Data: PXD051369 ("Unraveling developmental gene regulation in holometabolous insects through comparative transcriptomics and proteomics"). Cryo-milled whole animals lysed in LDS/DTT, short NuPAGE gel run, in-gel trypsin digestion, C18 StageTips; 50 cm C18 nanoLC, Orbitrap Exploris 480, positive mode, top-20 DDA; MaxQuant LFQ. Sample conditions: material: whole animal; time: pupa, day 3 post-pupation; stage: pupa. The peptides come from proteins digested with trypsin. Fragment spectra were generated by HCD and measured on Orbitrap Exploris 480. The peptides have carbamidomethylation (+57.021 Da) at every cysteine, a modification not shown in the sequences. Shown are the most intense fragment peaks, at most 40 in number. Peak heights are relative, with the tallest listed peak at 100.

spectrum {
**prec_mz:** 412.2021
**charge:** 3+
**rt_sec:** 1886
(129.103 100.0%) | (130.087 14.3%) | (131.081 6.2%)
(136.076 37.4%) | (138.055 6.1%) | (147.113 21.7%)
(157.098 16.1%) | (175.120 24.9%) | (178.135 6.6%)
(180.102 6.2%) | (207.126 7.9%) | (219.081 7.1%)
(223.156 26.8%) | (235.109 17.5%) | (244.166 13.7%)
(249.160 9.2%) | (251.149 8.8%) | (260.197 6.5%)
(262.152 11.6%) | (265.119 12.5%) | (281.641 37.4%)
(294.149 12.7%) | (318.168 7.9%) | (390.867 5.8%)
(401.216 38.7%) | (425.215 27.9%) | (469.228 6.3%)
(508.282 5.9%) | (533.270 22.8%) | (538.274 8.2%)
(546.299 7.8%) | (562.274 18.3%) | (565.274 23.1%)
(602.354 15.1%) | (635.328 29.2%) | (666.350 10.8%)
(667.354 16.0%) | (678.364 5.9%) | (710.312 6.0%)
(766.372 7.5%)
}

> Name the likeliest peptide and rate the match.
HIAM(ox)MPHPER
Chance of being right: 0.90
Lower-ranked matches: none

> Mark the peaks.
175.120 (y1), 401.216 (y3), 538.274 (y4), 635.328 (y5), 318.168 (y5^2), 766.372 (y6), 251.149 (b2), 469.228 (b4), 223.156 (a2), 390.867 (precursor-64^3)

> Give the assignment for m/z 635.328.
m/z: 635.328 | Ion: y5 | Description: the last 5 residues (PHPER), charge 1+

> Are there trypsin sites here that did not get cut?
It has none.

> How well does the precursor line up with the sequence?
The calculated value is m/z 412.1988, and the resulting error is +7.9 ppm.

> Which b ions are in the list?
b2 and b4.